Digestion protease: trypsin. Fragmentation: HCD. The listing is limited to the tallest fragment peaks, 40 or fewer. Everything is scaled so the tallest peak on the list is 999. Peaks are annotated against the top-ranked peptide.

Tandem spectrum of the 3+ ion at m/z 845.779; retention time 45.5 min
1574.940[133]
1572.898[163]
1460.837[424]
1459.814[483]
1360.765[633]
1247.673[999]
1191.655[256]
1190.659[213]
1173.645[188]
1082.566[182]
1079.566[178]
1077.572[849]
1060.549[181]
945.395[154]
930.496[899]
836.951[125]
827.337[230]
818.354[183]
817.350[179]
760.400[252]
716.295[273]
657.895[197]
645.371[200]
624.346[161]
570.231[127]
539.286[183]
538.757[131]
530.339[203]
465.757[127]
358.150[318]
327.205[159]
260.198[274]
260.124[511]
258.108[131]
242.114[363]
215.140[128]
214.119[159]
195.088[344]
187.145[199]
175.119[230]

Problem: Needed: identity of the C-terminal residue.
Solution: The residue is arginine (R).

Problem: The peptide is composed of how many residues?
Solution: Residue count: 23.

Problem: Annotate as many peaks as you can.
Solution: 175.119 -> y1 +R, 530.339 -> y4 +NLK, 645.371 -> y5 +D, 760.400 -> y6 +D, 930.496 -> y8 +GL, 465.757 -> y8^2+, 1077.572 -> y9 +F, 539.286 -> y9^2+, 1190.659 -> y10 +L, 1247.673 -> y11 +G, 624.346 -> y11^2+, 1360.765 -> y12 +L, 1459.814 -> y13 +V, 1572.898 -> y14 +I, 260.124 -> b3 +TGT, 1060.549 -> y9-NH3, 1173.645 -> y10-NH3, 242.114 -> b3-H2O, 945.395 -> b9-H2O, 187.145 -> int TL-CO, 215.140 -> int TL, 1191.655 -> y10 iso1

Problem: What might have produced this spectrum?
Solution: TGTLTEDNMIVLGLFGLDDNLKR
Match probability: 99%